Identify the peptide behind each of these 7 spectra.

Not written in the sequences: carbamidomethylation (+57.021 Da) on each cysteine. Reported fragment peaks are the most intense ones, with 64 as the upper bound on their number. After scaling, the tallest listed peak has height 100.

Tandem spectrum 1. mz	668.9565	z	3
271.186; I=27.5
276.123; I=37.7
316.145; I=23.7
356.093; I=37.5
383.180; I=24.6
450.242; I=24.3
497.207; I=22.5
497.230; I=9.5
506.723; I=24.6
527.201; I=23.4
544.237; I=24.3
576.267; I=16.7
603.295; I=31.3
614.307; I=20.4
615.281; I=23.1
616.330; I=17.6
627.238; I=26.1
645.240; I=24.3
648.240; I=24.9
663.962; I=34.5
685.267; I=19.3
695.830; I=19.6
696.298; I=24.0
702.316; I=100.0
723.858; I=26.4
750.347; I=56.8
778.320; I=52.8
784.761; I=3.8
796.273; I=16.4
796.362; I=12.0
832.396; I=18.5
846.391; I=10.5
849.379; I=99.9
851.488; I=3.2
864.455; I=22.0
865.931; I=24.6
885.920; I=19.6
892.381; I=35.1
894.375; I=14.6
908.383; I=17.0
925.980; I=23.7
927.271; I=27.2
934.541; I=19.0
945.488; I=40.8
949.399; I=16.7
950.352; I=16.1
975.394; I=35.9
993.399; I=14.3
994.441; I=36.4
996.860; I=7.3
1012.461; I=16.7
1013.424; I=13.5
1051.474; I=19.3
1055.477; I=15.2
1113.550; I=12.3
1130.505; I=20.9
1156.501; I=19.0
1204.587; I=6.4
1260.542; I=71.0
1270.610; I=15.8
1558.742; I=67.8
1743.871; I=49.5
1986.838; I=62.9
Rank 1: REEESFNTYFSSEHSR
Confidence: 90%
Matched intensity: 23%
Species: Mus musculus
Peak labels: y5 615.281, y6 +S 702.316, y7 +F 849.379, y8 +Y 1012.461, y8(2+) 506.723, b4 544.237, b7 +SFN 892.381, b9 +TY 1156.501, y8-H2O 994.441, b4-NH3 527.201

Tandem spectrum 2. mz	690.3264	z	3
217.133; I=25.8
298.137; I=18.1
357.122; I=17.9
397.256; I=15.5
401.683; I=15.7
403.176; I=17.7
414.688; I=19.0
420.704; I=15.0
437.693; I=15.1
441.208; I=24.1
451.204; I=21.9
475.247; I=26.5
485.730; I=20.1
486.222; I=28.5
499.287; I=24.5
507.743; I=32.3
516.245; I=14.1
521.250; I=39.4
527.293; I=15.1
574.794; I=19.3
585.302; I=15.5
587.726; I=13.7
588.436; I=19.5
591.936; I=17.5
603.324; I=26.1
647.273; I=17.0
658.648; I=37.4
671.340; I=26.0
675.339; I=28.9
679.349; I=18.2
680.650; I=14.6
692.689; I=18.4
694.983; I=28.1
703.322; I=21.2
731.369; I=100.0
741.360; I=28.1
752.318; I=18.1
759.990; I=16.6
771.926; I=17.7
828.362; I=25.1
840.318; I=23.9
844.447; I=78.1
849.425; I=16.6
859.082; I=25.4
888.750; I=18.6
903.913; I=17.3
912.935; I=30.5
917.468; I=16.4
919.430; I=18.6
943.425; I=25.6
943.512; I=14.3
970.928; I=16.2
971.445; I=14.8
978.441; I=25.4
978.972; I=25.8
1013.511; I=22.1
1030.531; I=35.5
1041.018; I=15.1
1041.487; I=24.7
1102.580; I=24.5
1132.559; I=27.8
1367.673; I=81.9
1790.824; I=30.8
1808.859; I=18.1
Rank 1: IMQNTDPHSQEYVEHLK
Confidence: 90%
Matched intensity: 15%
Species: Mus musculus
Peak labels: y3 +HLK 397.256, y7 917.468, y9 +SQ 1132.559, y12(2+) +DPH 741.360, y15(2+) +QNT 912.935, y16(2+) +M 978.441, b6 703.322, y11-NH3(2+) 675.339, y15-H2O(2+) 903.913, b14-NH3(2+) 828.362

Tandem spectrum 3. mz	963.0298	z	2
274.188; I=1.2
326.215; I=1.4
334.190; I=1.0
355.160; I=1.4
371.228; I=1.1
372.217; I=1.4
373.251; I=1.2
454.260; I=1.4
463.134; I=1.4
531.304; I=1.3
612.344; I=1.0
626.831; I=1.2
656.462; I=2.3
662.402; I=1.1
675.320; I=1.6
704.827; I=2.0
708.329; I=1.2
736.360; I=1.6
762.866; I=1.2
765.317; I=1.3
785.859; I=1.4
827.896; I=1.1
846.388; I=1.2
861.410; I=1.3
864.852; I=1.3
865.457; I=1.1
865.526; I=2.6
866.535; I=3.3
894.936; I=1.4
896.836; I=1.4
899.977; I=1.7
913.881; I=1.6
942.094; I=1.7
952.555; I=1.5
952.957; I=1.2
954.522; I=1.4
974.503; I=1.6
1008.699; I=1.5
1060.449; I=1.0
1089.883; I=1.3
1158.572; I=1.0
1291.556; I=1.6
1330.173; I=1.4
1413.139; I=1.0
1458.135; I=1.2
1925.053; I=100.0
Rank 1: KLEEGGPVYSPPAQVVVR
Confidence: 90%
Matched intensity: 66%
Species: Mus musculus
Peak labels: y2 +VR 274.188, y3 +V 373.251, y8 865.526, y9 +S 952.555, b3 +KLE 371.228, prec-NH3(2+) 954.522, prec 1925.053

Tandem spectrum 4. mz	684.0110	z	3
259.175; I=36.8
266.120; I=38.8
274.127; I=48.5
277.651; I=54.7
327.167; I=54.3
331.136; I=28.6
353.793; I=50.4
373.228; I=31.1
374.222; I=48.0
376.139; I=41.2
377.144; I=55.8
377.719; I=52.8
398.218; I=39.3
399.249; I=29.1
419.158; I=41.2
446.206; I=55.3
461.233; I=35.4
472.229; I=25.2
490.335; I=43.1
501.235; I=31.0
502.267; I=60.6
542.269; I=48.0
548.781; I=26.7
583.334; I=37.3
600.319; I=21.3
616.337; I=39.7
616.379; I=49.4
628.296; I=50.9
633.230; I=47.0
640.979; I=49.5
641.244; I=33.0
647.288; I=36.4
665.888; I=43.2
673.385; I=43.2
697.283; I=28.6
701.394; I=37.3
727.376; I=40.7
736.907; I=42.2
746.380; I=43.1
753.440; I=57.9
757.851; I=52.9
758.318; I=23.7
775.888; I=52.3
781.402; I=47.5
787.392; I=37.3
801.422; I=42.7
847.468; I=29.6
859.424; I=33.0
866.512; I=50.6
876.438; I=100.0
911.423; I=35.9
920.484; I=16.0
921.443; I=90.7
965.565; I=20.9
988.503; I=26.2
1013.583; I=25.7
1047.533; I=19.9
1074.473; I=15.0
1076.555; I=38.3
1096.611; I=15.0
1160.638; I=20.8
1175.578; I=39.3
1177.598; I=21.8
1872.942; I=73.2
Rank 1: LPDYCAVAM[+15.9949]FIHQLLSR
Confidence: 90%
Matched intensity: 15%
Species: Mus musculus
Peak labels: y5 616.379, y6 +H 753.440, y7 +I 866.512, y8 +F 1013.583, y9 +M[+15.9949] 1160.638, y10(2+) +A 616.337, y12(2+) +AV 701.394, y13(2+) +C 781.402, y16-CH4SO 1872.942

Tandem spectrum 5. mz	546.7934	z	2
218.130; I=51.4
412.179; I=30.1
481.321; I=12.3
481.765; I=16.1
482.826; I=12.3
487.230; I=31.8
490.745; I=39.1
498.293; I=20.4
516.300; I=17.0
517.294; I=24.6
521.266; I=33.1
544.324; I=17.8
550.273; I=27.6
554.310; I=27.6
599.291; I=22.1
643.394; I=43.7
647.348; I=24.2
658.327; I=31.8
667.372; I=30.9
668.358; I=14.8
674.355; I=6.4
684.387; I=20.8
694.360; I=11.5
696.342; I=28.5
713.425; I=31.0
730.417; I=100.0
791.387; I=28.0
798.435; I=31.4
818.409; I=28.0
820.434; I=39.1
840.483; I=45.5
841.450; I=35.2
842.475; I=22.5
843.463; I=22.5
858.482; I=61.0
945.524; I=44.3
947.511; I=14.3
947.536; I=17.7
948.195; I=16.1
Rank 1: FSQSVFHLK
Confidence: 99%
Matched intensity: 33%
Species: Mus musculus
Peak labels: y4 544.324, y5 +V 643.394, y6 +S 730.417, y7 +Q 858.482, y8 +S 945.524, b6 696.342, y7-H2O 840.483, y7-NH3 841.450

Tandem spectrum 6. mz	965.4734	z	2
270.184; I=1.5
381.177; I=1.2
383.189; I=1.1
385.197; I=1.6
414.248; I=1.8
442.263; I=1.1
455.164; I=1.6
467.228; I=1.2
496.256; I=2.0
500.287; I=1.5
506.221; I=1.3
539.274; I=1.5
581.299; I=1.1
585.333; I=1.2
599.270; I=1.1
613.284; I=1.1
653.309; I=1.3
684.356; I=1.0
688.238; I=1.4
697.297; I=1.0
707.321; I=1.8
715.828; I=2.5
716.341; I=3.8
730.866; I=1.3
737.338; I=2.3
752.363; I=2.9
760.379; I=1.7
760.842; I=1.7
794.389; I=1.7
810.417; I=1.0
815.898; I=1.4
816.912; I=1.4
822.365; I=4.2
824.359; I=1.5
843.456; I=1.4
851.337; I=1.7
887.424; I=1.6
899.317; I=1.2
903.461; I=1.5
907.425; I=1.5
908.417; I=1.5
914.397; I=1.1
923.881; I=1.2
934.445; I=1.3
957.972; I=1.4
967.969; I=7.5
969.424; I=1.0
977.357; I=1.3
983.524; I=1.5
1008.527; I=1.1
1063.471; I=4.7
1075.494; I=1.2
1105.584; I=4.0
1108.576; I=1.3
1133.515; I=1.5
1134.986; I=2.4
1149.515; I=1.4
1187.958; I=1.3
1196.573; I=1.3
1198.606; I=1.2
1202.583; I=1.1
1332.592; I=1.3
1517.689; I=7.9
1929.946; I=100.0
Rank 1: LWISPSSVHTPNDAYSR
Confidence: 90%
Matched intensity: 57%
Species: Mus musculus
Peak labels: y4 496.256, y7 +PND 822.365, y13(2+) 715.828, y14 +S 1517.689, y15(2+) +I 815.898, b4 500.287, b10 1108.576, y6-H2O 707.321, prec 1929.946

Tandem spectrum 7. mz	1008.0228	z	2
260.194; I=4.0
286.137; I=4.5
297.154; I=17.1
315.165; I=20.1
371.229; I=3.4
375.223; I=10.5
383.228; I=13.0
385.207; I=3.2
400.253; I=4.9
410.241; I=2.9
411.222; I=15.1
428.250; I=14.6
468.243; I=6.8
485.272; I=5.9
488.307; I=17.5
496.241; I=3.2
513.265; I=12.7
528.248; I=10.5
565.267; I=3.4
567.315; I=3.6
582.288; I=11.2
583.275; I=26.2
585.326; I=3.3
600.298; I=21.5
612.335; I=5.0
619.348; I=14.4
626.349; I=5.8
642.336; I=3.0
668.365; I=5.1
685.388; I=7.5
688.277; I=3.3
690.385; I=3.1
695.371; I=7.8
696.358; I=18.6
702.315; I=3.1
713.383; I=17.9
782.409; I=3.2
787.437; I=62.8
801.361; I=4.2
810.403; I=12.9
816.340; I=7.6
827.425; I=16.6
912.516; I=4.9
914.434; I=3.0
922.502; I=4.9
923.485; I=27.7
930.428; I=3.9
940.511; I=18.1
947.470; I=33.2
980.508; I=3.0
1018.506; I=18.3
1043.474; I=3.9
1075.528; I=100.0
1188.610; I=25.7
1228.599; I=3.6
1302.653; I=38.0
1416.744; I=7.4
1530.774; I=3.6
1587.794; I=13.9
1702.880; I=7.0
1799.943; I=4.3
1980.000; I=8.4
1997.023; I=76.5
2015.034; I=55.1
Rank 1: QSVIGDINIGACPAMLDLK
Confidence: 99%
Matched intensity: 79%
Species: Mus musculus
Peak labels: y2 +LK 260.194, y3 +D 375.223, y4 +L 488.307, y5 +M 619.348, y6 +A 690.385, y7 +P 787.437, y8 +C 947.470, y9 +A 1018.506, y10 +G 1075.528, y11 +I 1188.610, y12 +N 1302.653, y14 +DI 1530.774, y15 +G 1587.794, y17 +VI 1799.943, b3 +QSV 315.165, b4 +I 428.250, b5 +G 485.272, b6 +D 600.298, b7 +I 713.383, b8 +N 827.425, b9 +I 940.511, b12 +GAC 1228.599, b3-H2O 297.154, b4-H2O 410.241, b4-NH3 411.222, b5-NH3 468.243, b6-H2O 582.288, b6-NH3 583.275, b7-H2O 695.371, b7-NH3 696.358, b8-NH3 810.403, b9-H2O 922.502, b9-NH3 923.485, b10-NH3 980.508, a4 400.253, a7 685.388, a9 912.516, prec 2015.034, int(IGD) 286.137, int(VIGD) 385.207, int(PAMLD) 528.248

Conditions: This one is from Mus musculus. Protein cleavage by trypsin. Data were collected on timsTOF Pro. Charge deconvolution was applied to those fragments whose charge was readable.